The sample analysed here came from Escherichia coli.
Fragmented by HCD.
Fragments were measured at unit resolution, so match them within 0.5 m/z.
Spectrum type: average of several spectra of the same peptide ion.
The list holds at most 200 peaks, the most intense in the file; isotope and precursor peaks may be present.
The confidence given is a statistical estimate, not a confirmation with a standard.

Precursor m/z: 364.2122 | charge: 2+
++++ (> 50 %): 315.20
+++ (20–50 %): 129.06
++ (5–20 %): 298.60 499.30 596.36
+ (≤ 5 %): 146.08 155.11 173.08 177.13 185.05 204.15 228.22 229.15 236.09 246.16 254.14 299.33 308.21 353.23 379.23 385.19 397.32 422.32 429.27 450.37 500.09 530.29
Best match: MPALPAK
Match confidence: 0.95
Formula: C33H58N8O8S | Monoisotopic mass: 726.4098 Da | Matched intensity: 81% | Backbone bonds with an ion: 3 of 6 | Residues the ladder does not order: A3-L4, P5-K7
Interpreted peaks: 129.06 y1-H2O, 229.15 b2, 298.60 y6++, 315.20 y3, 385.19 a4, 499.30 y5, 596.36 y6